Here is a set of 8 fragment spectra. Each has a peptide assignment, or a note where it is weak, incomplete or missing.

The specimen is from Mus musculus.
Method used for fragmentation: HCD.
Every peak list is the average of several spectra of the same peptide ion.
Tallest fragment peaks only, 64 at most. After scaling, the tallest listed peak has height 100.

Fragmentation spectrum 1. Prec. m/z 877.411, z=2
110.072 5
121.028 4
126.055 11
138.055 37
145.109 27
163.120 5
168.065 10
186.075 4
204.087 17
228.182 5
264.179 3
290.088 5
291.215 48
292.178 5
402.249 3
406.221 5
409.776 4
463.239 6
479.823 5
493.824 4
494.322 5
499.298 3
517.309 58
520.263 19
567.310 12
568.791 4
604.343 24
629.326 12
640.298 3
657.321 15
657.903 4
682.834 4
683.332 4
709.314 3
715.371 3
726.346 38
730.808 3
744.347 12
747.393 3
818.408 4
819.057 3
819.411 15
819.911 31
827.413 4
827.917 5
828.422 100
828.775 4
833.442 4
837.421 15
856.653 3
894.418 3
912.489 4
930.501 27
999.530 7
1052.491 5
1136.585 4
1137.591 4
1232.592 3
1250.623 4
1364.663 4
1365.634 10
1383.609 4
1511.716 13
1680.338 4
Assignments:
- y(1), 291.215
- y(3), 517.309
- y(4), 604.343
- y(6), 833.442
- y(7), 930.501
- b(1), 292.178
- b(2), 406.221
- b(3), 463.239
- b(4), 520.263
- b(5), 657.321
- y(2)-H2O, 402.249
- y(3)-H2O, 499.298
- y(5)-NH3, 715.371
- y(7)-H2O, 912.489
- y(8)-H3PO4, 999.530
- y(9)-H3PO4, 1136.585
- y(9)-H3PO4(2+), 568.791
- y(11)-H3PO4, 1250.623
- y(12)-H3PO4, 1364.663
- y(12)-H3PO4(2+), 682.834
- b(5)-NH3, 640.298
- b(6)-H3PO4, 726.346
- b(9)-H3PO4, 1052.491
- b(12)-H3PO4, 1365.634
- a(1), 264.179
- a(5), 629.326
- parent-H3PO4(2+), 828.422
- imm H, 110.072
- cleaved tag, 145.109
- y(12)-H3PO4(2+) M+1, 683.332
- y(9)-H3PO4 M+1, 1137.591
Proposed peptide: (itraq4)-FNGGHS(ph)PTQSPEK(itraq4), 0.99
Share of listed intensity explained: 64%; Species: Mus musculus

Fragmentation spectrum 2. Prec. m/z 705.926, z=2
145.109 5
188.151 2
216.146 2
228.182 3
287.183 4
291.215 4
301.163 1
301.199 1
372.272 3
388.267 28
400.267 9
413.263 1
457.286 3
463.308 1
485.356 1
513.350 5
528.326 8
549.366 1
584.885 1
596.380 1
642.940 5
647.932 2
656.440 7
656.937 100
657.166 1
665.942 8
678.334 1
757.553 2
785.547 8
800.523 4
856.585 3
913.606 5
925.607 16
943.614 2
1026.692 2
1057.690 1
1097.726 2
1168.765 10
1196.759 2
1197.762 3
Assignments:
- y(1), 291.215
- y(2), 388.267
- b(1), 216.146
- b(2), 287.183
- b(3), 400.267
- b(4), 513.350
- b(5), 785.547
- b(6), 856.585
- y(3)-H3PO4, 457.286
- y(4)-H3PO4, 528.326
- y(5)-H3PO4, 800.523
- y(6)-H3PO4, 913.606
- y(7)-H3PO4, 1026.692
- y(8)-H3PO4, 1097.726
- y(8)-H3PO4(2+), 549.366
- b(7)-H3PO4, 925.607
- b(7)-H3PO4(2+), 463.308
- a(1), 188.151
- a(3), 372.272
- a(4), 485.356
- a(5), 757.553
- parent-H3PO4(2+), 656.937
- cleaved tag, 145.109
Proposed peptide: (itraq4)-AAILK(itraq4)AS(ph)PK(itraq4), 0.99
Share of listed intensity explained: 81%; Species: Mus musculus

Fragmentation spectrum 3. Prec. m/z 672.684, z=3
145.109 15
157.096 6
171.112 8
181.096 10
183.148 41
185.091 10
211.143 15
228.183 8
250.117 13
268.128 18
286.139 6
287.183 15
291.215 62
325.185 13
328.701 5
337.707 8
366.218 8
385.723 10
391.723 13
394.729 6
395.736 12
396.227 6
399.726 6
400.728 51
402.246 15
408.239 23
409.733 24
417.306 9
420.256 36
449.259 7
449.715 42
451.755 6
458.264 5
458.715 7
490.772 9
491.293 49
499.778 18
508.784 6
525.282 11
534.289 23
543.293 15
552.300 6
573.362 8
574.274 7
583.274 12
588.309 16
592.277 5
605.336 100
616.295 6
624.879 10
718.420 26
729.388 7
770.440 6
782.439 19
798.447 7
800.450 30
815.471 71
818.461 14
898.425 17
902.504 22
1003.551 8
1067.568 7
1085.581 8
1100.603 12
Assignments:
- y(1), 291.215
- y(2), 420.256
- y(3), 491.293
- y(4), 605.336
- y(5), 718.420
- y(6), 815.471
- y(6)(2+), 408.239
- y(7), 902.504
- y(7)(2+), 451.755
- y(8), 1003.551
- y(9), 1100.603
- b(1), 417.306
- y(2)-H2O, 402.246
- y(4)-NH3, 588.309
- y(6)-NH3, 798.447
- y(6)-NH3(2+), 399.726
- b(3)-H3PO4, 573.362
- b(3)-H3PO4(2+), 287.183
- b(4)-H3PO4(2+), 337.707
- b(5)-H3PO4(2+), 366.218
- b(6)-H3PO4, 818.461
- b(6)-H2O, 898.425
- b(6)-H3PO4(2+), 409.733
- b(6)-H2O(2+), 449.715
- b(7)-H3PO4(2+), 458.264
- b(8)-H3PO4(2+), 508.784
- b(9)-H3PO4(2+), 552.300
- b(9)-H2O(2+), 592.277
- internal SP-CO, 157.096
- internal PI-CO, 183.148
- internal SP, 185.091
- internal PI, 211.143
- internal SPT-H2O, 268.128
- internal SPT, 286.139
- internal PIN, 325.185
- internal PINA, 396.227
- cleaved tag, 145.109
Proposed peptide: (itraq4)-K(itraq4)SS(ph)TGSPTSPINAEK(itraq4), 0.75; alternatively (itraq4)-K(itraq4)S(ph)STGSPTSPINAEK(itraq4), 0.25
Localization is not certain.
Species: Mus musculus

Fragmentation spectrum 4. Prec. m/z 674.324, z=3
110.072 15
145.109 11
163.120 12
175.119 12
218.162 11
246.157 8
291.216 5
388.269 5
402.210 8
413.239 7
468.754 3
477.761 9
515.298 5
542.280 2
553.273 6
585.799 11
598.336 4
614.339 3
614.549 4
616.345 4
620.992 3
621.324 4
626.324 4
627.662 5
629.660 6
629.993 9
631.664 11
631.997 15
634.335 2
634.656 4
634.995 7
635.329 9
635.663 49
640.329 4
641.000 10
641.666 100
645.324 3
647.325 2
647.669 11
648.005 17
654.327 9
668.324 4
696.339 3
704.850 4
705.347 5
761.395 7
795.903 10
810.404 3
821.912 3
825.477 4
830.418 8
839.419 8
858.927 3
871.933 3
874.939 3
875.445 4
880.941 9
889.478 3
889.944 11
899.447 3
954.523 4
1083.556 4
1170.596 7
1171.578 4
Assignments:
- y(1), 175.119
- y(5), 553.273
- y(6), 825.477
- y(6)(2+), 413.239
- y(7), 954.523
- y(7)(2+), 477.761
- y(8), 1083.556
- y(8)(2+), 542.280
- y(9), 1170.596
- y(9)(2+), 585.799
- y(10)(2+), 654.327
- y(11)(2+), 704.850
- y(12)(2+), 761.395
- b(1), 246.157
- y(7)-H2O(2+), 468.754
- y(10)-H2O(2+), 645.324
- y(11)-NH3(2+), 696.339
- y(13)-H3PO4(2+), 795.903
- y(14)-H3PO4(2+), 839.419
- b(3)-H3PO4, 402.210
- b(4)-H3PO4, 515.298
- b(5)-H3PO4, 616.345
- b(14)-H3PO4(2+), 874.939
- a(1), 218.162
- parent-H3PO4(3+), 641.666
- parent-H2O(3+), 668.324
- imm H, 110.072
- cleaved tag, 145.109
- y(11)(2+) M+1, 705.347
- b(14)-H3PO4(2+) M+1, 875.445
Proposed peptide: (itraq4)-TSS(ph)LTHSEEK(itraq4)SSGFR, 0.75; alternatively (itraq4)-TS(ph)SLTHSEEK(itraq4)SSGFR, 0.20
Localization is not certain.
Species: Mus musculus

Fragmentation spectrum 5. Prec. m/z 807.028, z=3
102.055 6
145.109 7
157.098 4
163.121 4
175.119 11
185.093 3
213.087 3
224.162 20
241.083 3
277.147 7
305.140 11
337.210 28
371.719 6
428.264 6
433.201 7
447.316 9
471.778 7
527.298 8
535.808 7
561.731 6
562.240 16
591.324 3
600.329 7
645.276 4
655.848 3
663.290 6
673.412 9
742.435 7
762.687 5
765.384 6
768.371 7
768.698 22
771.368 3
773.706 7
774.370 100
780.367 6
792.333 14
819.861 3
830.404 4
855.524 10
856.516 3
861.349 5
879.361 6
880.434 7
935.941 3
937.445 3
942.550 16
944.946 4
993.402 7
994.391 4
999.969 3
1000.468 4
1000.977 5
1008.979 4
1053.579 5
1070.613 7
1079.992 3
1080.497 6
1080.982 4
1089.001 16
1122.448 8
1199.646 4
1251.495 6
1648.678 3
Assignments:
- y(1), 175.119
- y(2), 447.316
- y(2)(2+), 224.162
- y(4), 673.412
- y(4)(2+), 337.210
- b(1), 305.140
- b(2), 433.201
- b(3), 562.240
- b(4), 663.290
- b(5), 792.333
- b(6), 879.361
- b(7), 993.402
- b(8), 1122.448
- b(9), 1251.495
- y(5)-H3PO4, 742.435
- y(5)-H3PO4(2+), 371.719
- y(6)-H3PO4, 855.524
- y(6)-H3PO4(2+), 428.264
- y(7)-H3PO4, 942.550
- y(7)-H3PO4(2+), 471.778
- y(8)-H3PO4, 1070.613
- y(8)-H3PO4(2+), 535.808
- y(9)-H3PO4, 1199.646
- y(9)-H3PO4(2+), 600.329
- y(12)-H3PO4(2+), 765.384
- y(14)-H3PO4(2+), 880.434
- y(15)-H3PO4(2+), 944.946
- y(16)-H3PO4(2+), 1008.979
- b(4)-H2O, 645.276
- b(6)-H2O, 861.349
- b(13)-H3PO4, 1648.678
- a(1), 277.147
- parent-H3PO4(3+), 774.370
- imm E, 102.055
- cleaved tag, 145.109
- y(6)-H3PO4 M+1, 856.516
- b(7) M+1, 994.391
Proposed peptide: (itraq4)-C(cam)QETESNEEQSIS(ph)PEK(itraq4)R, 0.99
Share of listed intensity explained: 73%; Species: Mus musculus

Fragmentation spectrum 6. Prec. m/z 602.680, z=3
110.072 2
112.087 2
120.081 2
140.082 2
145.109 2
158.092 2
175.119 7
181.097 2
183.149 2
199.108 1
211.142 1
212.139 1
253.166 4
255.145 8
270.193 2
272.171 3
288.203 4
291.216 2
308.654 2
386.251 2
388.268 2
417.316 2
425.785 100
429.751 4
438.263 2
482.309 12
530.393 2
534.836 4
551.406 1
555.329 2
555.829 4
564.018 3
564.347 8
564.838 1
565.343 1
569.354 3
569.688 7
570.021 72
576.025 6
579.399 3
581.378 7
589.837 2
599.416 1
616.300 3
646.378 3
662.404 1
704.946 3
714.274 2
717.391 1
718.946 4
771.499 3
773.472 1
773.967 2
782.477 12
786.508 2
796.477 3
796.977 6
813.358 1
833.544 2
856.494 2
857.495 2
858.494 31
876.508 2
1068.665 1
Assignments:
- y(1), 175.119
- y(2), 272.171
- y(4), 482.309
- y(5), 581.378
- y(7)(2+), 425.785
- y(10)(2+), 555.329
- b(2), 530.393
- y(1)-NH3, 158.092
- y(2)-NH3, 255.145
- y(5)-NH3, 564.347
- y(7)-NH3, 833.544
- y(11)-H3PO4(2+), 589.837
- y(12)-H3PO4(2+), 646.378
- b(3)-H3PO4, 599.416
- b(6)-H3PO4, 858.494
- b(6)-H3PO4(2+), 429.751
- b(10)-H3PO4(2+), 662.404
- b(11)-H3PO4(2+), 718.946
- parent-H3PO4(3+), 570.021
- internal PI-CO, 183.149
- internal PI, 211.142
- internal LR, 270.193
- imm R-NH3, 112.087
- cleaved tag, 145.109
- y(5)-NH3 M+1, 565.343
Proposed peptide: (itraq4)-K(itraq4)LS(ph)SGDLRVPIPR, 0.90; alternatively (itraq4)-K(itraq4)LSS(ph)GDLRVPIPR, 0.10
Localization is not certain.
Share of listed intensity explained: 72%; Species: Mus musculus

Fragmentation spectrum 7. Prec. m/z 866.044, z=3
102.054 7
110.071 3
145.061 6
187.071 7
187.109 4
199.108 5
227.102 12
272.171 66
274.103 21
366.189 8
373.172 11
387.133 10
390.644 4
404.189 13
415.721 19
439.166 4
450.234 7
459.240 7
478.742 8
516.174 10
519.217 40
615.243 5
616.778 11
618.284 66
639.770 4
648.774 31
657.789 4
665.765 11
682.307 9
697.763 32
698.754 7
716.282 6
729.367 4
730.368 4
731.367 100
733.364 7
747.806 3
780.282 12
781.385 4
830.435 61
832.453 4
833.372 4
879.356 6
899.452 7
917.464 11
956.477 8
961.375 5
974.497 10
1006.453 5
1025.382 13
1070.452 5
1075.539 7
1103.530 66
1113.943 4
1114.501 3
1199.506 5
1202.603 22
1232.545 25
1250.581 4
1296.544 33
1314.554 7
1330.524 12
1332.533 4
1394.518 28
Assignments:
- y(2), 272.171
- y(3), 439.166
- y(6), 780.282
- y(6)(2+), 390.644
- y(7), 879.356
- y(11), 1394.518
- y(11)(2+), 697.763
- b(3), 404.189
- b(4), 519.217
- b(5), 618.284
- b(6), 731.367
- b(7), 830.435
- b(8), 917.464
- b(9), 974.497
- b(10), 1103.530
- b(11), 1202.603
- y(6)-H3PO4, 682.307
- y(6)-CH4SO, 716.282
- y(9)-H3PO4, 1070.452
- y(11)-H3PO4, 1296.544
- y(11)-CH4SO, 1330.524
- y(11)-H3PO4(2+), 648.774
- y(11)-CH4SO(2+), 665.765
- b(8)-H2O, 899.452
- b(9)-H2O, 956.477
- a(10), 1075.539
- internal SG, 145.061
- internal GE, 187.071
- internal VS, 187.109
- internal PE-CO, 199.108
- internal PE, 227.102
- internal SGE, 274.103
- internal VSGE, 373.172
- internal PEC(cam), 387.133
- internal PEC(cam)E, 516.174
- internal PEC(cam)EV, 615.243
- imm E, 102.054
- imm H, 110.071
Proposed peptide: (itraq4)-GSDDVLVSGEVPEC(cam)EVGHM(ox)S(ph)PR, 0.99
Share of listed intensity explained: 81%; Species: Mus musculus

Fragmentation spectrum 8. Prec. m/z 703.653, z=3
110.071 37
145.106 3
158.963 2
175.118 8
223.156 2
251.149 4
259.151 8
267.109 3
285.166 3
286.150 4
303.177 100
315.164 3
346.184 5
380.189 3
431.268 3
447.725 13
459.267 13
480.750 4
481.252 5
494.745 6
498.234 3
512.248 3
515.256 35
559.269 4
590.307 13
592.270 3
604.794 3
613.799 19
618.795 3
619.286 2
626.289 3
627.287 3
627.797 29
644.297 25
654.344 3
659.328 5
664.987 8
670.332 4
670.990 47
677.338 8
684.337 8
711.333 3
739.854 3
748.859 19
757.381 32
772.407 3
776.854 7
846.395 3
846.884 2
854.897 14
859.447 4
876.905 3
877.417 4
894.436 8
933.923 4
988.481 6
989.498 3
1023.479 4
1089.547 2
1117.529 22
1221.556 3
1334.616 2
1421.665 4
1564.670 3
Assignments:
- y(1), 175.118
- y(2), 303.177
- y(4), 515.256
- y(5), 644.297
- y(6), 757.381
- y(7), 894.436
- y(7)(2+), 447.725
- y(8), 1023.479
- y(8)(2+), 512.248
- b(1), 259.151
- b(2), 346.184
- b(3), 459.267
- b(4), 590.307
- b(5), 677.338
- y(2)-H2O, 285.166
- y(2)-NH3, 286.150
- y(4)-NH3, 498.234
- y(5)-H2O, 626.289
- y(7)-NH3, 877.417
- y(10)-H3PO4, 1221.556
- y(12)-H3PO4, 1421.665
- y(12)-H3PO4(2+), 711.333
- y(13)-H3PO4(2+), 776.854
- y(15)-H3PO4(2+), 876.905
- b(5)-H2O, 659.328
- b(6)-H2O, 772.407
- b(7)-H3PO4, 859.447
- b(8)-H3PO4, 988.481
- b(9)-H3PO4, 1117.529
- b(10)-H3PO4(2+), 627.797
- b(11)-H3PO4(2+), 684.337
- b(12)-H3PO4(2+), 748.859
- b(14)-H3PO4(2+), 854.897
- a(3), 431.268
- parent-H3PO4(3+), 670.990
- internal HL-CO, 223.156
- internal HL, 251.149
- internal EH, 267.109
- internal EHL, 380.189
- imm H, 110.071
- cleaved tag, 145.106
- b(8)-H3PO4 M+1, 989.498
Proposed peptide: (itraq4)-NSLMSLS(ph)EEHLEPDQR, 0.95
Share of listed intensity explained: 85%; Species: Mus musculus